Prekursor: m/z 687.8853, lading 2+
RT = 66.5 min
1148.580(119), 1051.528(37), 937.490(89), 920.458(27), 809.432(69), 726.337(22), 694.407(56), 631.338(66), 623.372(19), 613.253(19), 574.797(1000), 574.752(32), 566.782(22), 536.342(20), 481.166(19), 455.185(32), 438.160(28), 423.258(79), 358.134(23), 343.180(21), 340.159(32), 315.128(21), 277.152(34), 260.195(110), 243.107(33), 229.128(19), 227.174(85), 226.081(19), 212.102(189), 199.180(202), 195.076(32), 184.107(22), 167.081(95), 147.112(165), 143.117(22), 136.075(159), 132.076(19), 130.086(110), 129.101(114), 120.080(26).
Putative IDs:
- ILPNQDASIYLK 0.99
Mods: none
Error: +0.4 ppm
Cleavages seen: 11 of 11
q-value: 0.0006
Measured neutral mass: 1373.756 Da
Termini: one end was not made by the enzyme
Stretches of unproven order: none
Identified fragments: [(147.11, "y1"), (260.20, "y2"), (423.26, "y3"), (536.34, "y4"), (623.37, "y5"), (694.41, "y6"), (809.43, "y7"), (937.49, "y8"), (1051.53, "y9"), (1148.58, "y10"), (574.80, "y10^2+"), (631.34, "y11^2+"), (227.17, "b2"), (129.10, "y1-18"), (130.09, "y1-17"), (920.46, "y8-17"), (199.18, "a2"), (184.11, "int PN-28"), (212.10, "int PN"), (243.11, "int NQ"), (277.15, "int IY"), (315.13, "int QDA"), (340.16, "int PNQ"), (358.13, "int NQD"), (455.19, "int PNQD"), (613.25, "int PNQDAS"), (136.08, "imm(Y)")]

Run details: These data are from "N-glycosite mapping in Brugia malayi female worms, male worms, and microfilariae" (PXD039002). This one is from Brugia malayi. Experimental condition: material: whole worms; time: adult female; treatment: PNGase F deglycosylation in 18O water; extract: total tryptic peptides (no enrichment). Protein cleavage by trypsin. Fragmentation was carried out by HCD, with Q Exactive as the instrument.